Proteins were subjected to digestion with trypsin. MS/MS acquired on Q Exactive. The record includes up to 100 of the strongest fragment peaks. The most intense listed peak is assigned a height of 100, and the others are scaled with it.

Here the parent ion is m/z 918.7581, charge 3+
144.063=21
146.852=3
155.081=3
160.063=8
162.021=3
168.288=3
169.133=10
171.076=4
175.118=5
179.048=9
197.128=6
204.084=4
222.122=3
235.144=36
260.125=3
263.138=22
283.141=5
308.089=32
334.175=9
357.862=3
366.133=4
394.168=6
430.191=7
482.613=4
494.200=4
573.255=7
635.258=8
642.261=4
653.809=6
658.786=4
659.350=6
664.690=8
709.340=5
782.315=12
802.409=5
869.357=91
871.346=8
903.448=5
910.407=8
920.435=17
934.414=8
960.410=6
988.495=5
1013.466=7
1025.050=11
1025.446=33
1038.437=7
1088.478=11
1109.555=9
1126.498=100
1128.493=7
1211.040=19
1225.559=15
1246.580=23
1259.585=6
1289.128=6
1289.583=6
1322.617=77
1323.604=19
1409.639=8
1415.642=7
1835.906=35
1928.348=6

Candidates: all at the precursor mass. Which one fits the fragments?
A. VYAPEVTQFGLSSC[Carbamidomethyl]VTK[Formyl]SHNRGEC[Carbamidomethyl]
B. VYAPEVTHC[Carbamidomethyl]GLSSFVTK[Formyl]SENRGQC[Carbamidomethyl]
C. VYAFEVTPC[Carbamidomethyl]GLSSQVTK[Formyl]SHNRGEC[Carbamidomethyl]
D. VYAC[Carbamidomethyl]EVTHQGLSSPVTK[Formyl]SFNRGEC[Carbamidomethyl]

D; VYAC[Carbamidomethyl]EVTHQGLSSPVTK[Formyl]SFNRGEC[Carbamidomethyl]. b and y ions matched: 8 for A, 6 for B, 7 for C and 18 for D.

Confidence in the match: 90%
Assignments: int PV-CO at 169.133; y1+ at 179.048; int PV at 197.128; a2+ at 235.144; b2+ at 263.138; y2+ at 308.089; b3+ at 334.175; b4+ at 494.200; b10++ at 573.255; y5+ at 635.258; y6+ at 782.315; y7+ at 869.357; b8+ at 960.410; y8+ at 1025.446; b9+ at 1088.478; y9+ at 1126.498; b10-NH3+ at 1128.493; y21++ at 1211.040; y10+ at 1225.559; y22++ at 1246.580; y11+ at 1322.617; y12+ at 1409.639; b13-NH3+ at 1415.642